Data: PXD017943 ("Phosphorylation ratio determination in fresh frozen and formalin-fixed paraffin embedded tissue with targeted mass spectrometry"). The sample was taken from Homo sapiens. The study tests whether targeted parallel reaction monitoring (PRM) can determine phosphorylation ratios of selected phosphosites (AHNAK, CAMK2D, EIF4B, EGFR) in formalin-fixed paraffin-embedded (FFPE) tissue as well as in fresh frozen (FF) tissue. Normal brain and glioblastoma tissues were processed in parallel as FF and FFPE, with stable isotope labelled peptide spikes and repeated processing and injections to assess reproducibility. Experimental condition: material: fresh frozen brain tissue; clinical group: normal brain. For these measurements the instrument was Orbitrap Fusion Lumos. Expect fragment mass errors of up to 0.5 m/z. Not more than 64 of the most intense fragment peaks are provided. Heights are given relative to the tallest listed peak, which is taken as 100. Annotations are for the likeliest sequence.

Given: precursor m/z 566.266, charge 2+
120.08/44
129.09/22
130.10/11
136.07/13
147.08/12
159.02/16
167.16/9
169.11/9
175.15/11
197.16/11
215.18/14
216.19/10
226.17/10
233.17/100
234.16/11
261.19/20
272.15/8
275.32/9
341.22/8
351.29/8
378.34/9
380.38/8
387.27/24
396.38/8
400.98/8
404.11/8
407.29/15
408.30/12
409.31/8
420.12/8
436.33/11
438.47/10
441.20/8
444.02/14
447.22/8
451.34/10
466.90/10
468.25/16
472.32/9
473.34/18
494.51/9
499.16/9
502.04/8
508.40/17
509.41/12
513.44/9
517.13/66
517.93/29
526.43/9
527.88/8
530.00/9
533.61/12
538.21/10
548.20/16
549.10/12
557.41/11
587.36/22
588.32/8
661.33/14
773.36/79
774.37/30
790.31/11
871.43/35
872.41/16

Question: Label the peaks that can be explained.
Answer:
147.08: y1 +K
275.32: y2 +K
404.11: y3 +E
871.43: y6 +WNS[+79.9663]
436.33: y6^2
261.19: b2 +FI
447.22: b3 +W
129.09: y1-H2O
473.34: y4-H3PO4
587.36: y5-H3PO4
773.36: y6-H3PO4
233.17: a2
387.27: y3-NH3 or y6-H3PO4^2
517.13: prec-H3PO4^2
557.41: prec-H2O^2
159.02: immonium W
588.32: y5-H3PO4 isotope
774.37: y6-H3PO4 isotope
872.41: y6 isotope

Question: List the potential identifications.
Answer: FIWNS[+79.9663]EKK (confidence 99%)

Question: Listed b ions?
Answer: b2 and b3.

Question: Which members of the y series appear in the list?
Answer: y1, y2, y3 and y6.

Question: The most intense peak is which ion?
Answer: The ion a2 accounts for m/z 233.17: the first 2 residues (FI), charge 1+, minus CO.